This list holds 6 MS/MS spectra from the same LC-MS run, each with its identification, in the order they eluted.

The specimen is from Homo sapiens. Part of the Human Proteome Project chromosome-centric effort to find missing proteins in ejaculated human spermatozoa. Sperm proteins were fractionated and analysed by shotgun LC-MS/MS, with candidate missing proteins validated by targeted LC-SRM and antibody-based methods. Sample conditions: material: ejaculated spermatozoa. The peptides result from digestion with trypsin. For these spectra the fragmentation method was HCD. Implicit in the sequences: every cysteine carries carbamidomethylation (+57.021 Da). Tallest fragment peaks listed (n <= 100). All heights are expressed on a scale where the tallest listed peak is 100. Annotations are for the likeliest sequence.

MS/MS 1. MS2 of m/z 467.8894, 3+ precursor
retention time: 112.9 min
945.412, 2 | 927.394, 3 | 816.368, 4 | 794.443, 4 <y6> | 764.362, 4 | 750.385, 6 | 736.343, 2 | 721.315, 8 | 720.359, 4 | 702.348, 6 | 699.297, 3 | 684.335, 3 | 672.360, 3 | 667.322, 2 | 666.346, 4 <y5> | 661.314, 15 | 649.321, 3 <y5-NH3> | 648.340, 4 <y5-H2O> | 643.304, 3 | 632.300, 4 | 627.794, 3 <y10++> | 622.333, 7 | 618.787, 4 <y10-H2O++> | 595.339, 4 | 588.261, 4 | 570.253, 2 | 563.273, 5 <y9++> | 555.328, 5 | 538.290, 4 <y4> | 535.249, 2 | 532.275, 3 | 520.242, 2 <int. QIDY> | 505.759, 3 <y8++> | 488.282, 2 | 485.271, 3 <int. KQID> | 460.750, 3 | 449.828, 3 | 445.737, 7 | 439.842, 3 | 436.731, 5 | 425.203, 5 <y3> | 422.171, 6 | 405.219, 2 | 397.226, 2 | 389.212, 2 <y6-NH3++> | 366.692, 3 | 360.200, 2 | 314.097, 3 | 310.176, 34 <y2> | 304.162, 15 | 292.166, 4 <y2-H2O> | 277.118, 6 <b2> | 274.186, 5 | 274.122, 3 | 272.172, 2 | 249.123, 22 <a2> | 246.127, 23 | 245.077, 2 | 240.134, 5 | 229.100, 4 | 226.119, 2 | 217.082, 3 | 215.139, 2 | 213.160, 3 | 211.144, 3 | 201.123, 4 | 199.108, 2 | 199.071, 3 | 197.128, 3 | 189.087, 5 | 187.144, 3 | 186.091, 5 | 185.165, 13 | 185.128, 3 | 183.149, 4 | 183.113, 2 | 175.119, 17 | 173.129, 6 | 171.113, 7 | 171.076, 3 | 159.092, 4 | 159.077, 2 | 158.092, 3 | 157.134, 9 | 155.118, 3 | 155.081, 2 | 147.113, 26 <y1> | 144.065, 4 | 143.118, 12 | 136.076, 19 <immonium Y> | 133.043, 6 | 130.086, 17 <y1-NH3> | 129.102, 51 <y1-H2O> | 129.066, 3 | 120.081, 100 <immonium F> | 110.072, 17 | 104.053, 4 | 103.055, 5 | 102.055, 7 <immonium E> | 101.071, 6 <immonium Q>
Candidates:
1. FEDSEKQIDYK (firm)

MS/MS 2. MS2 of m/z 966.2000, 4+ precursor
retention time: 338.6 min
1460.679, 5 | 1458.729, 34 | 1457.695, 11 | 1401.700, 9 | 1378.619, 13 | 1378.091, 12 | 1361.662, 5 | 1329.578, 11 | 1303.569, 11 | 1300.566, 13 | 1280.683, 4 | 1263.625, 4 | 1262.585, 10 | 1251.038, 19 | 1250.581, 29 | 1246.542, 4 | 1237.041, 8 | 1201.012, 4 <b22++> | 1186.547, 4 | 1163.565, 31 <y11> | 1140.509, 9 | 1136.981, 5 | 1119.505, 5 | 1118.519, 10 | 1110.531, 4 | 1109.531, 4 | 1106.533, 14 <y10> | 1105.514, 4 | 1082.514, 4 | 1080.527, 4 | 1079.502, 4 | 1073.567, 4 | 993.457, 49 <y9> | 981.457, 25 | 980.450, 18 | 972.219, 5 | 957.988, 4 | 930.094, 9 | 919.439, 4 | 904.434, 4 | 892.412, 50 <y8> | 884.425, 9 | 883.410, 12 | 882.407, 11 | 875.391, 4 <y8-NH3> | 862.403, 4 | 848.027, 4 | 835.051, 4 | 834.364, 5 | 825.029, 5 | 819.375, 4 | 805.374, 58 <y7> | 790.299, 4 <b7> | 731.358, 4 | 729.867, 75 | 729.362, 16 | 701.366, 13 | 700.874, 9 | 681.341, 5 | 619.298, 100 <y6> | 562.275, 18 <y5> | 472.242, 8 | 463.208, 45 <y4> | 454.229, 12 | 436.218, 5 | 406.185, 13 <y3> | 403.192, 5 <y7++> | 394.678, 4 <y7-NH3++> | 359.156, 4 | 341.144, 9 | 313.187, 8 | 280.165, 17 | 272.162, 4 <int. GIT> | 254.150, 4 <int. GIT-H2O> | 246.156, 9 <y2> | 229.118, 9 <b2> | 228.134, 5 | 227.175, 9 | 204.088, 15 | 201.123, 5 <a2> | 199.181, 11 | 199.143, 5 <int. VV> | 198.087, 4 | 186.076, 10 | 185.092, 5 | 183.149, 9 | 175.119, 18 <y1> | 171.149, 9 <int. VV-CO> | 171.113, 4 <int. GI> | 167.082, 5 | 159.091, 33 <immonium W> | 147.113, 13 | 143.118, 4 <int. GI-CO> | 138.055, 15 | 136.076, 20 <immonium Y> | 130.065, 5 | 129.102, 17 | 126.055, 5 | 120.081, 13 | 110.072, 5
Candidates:
1. IDTCQGDSGGPLMCKDSKESAYVVVGITSWGVGCAR selected as M+1 (good)

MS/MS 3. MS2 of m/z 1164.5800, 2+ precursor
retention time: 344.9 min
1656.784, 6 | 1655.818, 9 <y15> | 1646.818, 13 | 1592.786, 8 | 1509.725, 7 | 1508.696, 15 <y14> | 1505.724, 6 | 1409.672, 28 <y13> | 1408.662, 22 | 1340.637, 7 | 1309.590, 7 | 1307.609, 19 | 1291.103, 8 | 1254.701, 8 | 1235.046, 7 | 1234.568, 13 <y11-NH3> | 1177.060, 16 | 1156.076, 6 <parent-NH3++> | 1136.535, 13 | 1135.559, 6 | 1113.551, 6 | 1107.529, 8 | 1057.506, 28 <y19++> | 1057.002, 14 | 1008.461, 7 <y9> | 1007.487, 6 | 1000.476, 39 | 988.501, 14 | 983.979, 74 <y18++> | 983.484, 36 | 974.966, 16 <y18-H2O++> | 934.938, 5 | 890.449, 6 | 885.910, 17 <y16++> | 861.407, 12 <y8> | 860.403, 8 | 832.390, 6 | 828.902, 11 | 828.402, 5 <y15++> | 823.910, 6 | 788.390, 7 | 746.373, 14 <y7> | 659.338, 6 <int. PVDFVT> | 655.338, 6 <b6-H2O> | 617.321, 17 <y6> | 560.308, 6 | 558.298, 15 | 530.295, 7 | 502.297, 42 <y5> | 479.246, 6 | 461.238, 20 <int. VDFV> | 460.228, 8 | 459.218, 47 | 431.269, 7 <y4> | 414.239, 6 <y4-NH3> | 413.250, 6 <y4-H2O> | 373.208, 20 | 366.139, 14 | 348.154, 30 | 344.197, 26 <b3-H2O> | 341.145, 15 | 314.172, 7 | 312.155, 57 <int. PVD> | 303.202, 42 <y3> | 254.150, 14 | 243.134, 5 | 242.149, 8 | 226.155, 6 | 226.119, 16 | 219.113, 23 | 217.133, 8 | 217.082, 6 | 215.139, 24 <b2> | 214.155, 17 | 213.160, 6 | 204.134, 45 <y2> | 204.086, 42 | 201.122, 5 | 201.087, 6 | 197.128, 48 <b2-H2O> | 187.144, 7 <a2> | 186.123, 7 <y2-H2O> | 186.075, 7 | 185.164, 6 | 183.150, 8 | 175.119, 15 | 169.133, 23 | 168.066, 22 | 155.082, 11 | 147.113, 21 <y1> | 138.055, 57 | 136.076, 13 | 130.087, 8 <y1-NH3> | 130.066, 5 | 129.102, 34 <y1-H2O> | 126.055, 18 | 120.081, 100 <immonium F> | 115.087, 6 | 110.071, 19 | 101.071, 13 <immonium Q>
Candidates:
1. ITFPVDFVTGDKFDEN(+0.98)AQVGK (good)
2. ITFPVDFVTGDKFDENAQVGK selected as M+1 (speculative)

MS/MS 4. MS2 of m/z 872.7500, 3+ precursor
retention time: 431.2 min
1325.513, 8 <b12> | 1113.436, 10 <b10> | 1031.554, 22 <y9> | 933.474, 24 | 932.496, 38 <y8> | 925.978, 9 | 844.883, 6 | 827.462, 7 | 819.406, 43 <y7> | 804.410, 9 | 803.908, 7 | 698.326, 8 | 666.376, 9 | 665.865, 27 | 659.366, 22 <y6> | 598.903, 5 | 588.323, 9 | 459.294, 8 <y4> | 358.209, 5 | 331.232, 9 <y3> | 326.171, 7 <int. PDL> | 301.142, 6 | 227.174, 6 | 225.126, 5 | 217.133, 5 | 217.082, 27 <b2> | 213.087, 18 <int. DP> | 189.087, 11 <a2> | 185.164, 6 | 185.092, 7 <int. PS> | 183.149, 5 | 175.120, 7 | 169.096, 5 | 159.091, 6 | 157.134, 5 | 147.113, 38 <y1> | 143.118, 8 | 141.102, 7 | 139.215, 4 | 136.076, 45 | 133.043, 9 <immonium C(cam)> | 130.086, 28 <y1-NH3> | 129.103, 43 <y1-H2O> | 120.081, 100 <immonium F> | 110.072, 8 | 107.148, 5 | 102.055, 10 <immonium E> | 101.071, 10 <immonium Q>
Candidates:
1. SEFDPSESFSPDLFVLCAEQALK (good)

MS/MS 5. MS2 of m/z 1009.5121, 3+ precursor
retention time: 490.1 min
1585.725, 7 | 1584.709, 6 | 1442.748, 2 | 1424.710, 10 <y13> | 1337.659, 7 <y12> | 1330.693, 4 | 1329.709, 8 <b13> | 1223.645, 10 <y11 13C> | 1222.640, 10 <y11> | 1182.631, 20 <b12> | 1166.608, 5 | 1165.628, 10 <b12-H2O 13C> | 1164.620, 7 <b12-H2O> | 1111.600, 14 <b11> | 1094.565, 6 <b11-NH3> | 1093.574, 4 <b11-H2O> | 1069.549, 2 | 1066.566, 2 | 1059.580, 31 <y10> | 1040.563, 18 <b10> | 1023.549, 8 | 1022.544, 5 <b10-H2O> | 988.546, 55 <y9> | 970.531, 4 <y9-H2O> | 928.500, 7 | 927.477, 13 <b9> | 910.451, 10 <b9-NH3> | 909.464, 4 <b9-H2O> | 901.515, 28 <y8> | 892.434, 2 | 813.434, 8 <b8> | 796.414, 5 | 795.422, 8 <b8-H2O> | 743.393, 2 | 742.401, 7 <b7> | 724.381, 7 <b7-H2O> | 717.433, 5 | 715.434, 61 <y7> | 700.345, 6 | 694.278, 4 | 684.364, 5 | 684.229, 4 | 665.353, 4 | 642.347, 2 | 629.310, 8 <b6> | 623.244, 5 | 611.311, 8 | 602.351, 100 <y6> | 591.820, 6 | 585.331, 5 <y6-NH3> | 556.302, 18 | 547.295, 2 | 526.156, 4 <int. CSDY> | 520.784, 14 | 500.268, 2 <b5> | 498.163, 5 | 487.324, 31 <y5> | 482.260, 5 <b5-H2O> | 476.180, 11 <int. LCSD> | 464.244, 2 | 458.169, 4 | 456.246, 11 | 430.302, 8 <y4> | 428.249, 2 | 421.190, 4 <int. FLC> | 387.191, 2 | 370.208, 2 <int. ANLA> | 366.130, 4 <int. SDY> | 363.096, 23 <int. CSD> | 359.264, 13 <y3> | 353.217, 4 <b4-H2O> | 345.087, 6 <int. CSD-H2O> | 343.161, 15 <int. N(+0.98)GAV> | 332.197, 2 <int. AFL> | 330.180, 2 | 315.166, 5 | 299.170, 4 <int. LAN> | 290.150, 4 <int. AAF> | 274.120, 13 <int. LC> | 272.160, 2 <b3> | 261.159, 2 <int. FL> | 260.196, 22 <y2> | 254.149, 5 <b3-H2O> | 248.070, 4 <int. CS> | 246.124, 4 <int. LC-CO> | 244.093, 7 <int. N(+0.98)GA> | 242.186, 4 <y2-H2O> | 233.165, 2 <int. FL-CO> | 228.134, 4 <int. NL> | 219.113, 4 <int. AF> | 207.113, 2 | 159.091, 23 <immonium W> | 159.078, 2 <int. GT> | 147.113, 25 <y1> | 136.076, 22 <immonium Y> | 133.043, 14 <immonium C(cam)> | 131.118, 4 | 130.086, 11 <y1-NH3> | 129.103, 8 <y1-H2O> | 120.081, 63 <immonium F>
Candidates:
1. LGTVEELANLAAFLCSDYASWIN(+0.98)GAVIK (firm)

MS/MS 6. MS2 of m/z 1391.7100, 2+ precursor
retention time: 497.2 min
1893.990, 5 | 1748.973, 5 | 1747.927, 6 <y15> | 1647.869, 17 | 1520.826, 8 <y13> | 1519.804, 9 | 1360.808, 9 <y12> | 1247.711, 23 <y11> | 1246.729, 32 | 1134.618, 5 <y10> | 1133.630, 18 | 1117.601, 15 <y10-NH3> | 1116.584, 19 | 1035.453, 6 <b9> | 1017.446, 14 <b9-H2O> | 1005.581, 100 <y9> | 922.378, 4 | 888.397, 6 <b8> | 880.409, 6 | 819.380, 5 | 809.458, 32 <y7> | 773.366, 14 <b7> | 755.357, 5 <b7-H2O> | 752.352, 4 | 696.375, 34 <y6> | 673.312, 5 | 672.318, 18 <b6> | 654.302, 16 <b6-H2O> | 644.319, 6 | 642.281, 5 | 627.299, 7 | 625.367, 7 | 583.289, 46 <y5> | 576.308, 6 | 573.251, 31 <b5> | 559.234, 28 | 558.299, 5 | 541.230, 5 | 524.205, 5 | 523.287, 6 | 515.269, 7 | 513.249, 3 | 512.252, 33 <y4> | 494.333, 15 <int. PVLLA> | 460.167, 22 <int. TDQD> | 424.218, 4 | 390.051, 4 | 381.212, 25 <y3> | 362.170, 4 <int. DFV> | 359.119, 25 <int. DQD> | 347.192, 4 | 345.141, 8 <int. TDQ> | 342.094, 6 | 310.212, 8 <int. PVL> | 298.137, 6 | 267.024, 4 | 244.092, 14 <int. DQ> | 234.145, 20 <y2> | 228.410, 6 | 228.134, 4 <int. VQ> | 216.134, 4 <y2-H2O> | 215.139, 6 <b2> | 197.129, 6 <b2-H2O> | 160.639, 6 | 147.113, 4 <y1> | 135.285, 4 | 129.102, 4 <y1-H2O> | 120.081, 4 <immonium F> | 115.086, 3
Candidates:
1. LTDQDVTDFVQCIIQ(+0.98)PVLLAMFSK (firm)